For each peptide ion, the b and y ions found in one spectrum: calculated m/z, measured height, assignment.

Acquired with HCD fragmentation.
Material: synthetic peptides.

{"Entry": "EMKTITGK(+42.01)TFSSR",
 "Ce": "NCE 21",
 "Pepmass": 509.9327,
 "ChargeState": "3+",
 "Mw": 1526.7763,
 "data": {"248.629": [10, "y4++"], "261.090": [2, "b2"], "262.151": [6, "y2"], "299.153": [23, "y5++"], "349.183": [29, "y3"], "384.206": [13, "y6++"], "412.717": [15, "y7++"], "463.241": [14, "y8++"], "466.250": [10, "b8++"], "496.251": [64, "y4"], "516.773": [7, "b9++"], "597.299": [100, "y5"], "603.317": [4, "b5"], "634.354": [19, "y11++"], "699.874": [2, "y12++"], "704.365": [4, "b6"], "761.386": [10, "b7"], "767.405": [4, "y6"], "824.426": [12, "y7"], "931.492": [4, "b8"]}}

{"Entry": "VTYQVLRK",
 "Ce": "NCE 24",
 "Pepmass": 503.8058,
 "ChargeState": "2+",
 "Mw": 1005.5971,
 "data": {"147.113": [8, "y1"], "201.123": [38, "b2"], "303.214": [8, "y2"], "322.216": [3, "y5++"], "403.748": [100, "y6++"], "416.298": [17, "y3"], "430.753": [8, "b7++"], "454.272": [76, "y7++"], "492.245": [8, "b4"], "515.366": [30, "y4"], "591.314": [3, "b5"], "643.425": [39, "y5"], "704.398": [2, "b6"], "806.488": [68, "y6"], "860.499": [10, "b7"], "907.536": [17, "y7"]}}

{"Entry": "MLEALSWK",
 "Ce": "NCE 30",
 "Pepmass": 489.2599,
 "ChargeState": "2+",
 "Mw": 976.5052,
 "data": {"147.113": [7, "y1"], "245.132": [24, "b2"], "333.192": [13, "y2"], "374.174": [5, "b3"], "420.224": [18, "y3"], "423.740": [3, "y7++"], "445.212": [1, "b4"], "533.308": [11, "y4"], "604.345": [29, "y5"], "733.388": [100, "y6"], "846.472": [44, "y7"]}}

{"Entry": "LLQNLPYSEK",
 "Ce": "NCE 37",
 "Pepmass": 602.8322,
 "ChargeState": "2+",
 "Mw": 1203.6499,
 "data": {"147.113": [10, "y1"], "227.175": [12, "b2"], "276.155": [6, "y2"], "312.155": [5, "y5++"], "355.234": [3, "b3"], "363.187": [35, "y3"], "469.277": [3, "b4"], "526.251": [14, "y4"], "582.361": [2, "b5"], "623.304": [100, "y5"], "736.388": [14, "y6"], "850.430": [14, "y7"], "978.489": [6, "y8"], "1091.573": [2, "y9"]}}

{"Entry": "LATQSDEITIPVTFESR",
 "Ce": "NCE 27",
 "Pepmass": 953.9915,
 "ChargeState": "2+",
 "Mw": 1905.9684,
 "data": {"185.128": [3, "b2"], "262.151": [3, "y2"], "538.262": [3, "y4"], "639.310": [7, "y5"], "745.336": [7, "b7"], "835.431": [100, "y7"], "858.420": [5, "b8"], "948.515": [13, "y8"], "959.468": [4, "b9"], "1049.563": [41, "y9"], "1072.552": [3, "b10"], "1162.647": [16, "y10"], "1291.689": [9, "y11"], "1406.716": [12, "y12"], "1493.748": [22, "y13"], "1621.807": [3, "y14"]}}

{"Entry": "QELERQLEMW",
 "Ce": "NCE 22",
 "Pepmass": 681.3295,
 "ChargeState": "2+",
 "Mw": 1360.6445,
 "data": {"205.097": [91, "y1"], "258.108": [19, "b2"], "336.138": [100, "y2"], "371.193": [6, "b3"], "465.180": [16, "y3"], "500.235": [3, "b4"], "513.764": [62, "b8++"], "578.264": [6, "y4"], "579.285": [59, "b9++"], "656.336": [6, "b5"], "706.323": [3, "y5"], "784.395": [6, "b6"], "862.424": [12, "y6"], "897.479": [28, "b7"], "991.467": [12, "y7"], "1026.521": [91, "b8"], "1104.551": [28, "y8"], "1157.562": [56, "b9"]}}

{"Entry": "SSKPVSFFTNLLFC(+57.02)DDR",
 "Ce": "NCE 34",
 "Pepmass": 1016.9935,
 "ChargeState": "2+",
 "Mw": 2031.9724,
 "data": {"175.119": [32, "y1"], "290.146": [47, "y2"], "303.166": [7, "b3"], "400.219": [5, "b4"], "405.173": [4, "y3"], "499.287": [6, "b5"], "565.203": [11, "y4"], "712.272": [25, "y5"], "825.356": [24, "y6"], "865.914": [8, "y14++"], "929.938": [12, "b16++"], "938.440": [15, "y7"], "1052.483": [18, "y8"], "1153.531": [35, "y9"], "1300.599": [49, "y10"], "1447.667": [38, "y11"], "1534.699": [78, "y12"], "1633.768": [18, "y13"], "1730.821": [100, "y14"]}}

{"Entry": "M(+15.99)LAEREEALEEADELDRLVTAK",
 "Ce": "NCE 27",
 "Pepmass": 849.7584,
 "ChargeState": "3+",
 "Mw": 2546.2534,
 "data": {"147.113": [50, "y1"], "218.150": [50, "y2"], "319.198": [100, "y3"], "344.229": [50, "y6++"], "522.806": [50, "y9++"], "1115.039": [100, "b19++"], "1201.081": [50, "b21++"]}}